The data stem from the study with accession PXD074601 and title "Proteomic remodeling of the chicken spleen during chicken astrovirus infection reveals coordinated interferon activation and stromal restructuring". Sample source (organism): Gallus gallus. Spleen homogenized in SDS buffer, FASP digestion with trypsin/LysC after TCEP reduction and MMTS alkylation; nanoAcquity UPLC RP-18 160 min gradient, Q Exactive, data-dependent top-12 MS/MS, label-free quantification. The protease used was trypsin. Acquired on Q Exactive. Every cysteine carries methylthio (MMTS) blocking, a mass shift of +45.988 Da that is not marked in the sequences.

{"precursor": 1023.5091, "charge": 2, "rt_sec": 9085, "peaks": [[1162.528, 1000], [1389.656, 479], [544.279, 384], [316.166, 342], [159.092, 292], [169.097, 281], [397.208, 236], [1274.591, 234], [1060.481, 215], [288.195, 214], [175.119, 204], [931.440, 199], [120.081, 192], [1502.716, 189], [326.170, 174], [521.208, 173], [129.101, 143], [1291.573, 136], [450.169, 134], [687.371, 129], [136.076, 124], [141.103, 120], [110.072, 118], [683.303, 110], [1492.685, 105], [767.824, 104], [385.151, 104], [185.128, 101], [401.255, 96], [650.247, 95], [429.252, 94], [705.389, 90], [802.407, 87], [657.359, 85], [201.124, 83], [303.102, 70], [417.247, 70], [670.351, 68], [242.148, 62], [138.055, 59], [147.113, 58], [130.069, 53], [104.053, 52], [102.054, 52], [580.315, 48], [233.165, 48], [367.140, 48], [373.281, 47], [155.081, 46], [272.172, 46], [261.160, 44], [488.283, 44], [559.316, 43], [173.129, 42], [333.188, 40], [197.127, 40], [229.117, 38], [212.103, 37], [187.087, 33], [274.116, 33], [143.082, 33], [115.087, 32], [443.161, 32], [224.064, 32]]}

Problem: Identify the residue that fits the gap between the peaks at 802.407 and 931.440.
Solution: The residue matching the gap of 129.033 is glutamate (E), residue mass 129.043.

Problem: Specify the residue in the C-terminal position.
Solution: R (arginine).

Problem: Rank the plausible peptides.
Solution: (+42.01)-SVPAFIDITEEDQAAELR
ID confidence: 99%

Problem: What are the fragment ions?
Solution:
mz,ion
102.05,a1
120.08,F immonium
175.12,y1
201.12,a2
229.12,b2
316.17,int PAF
326.17,b3
397.21,b4
417.25,y3
429.25,int PAFI
488.28,y4
544.28,b5
559.32,y5
657.36,b6
670.35,y6-NH3
687.37,y6
802.41,y7
931.44,y8
1060.48,y9
1389.66,y12
1502.72,y13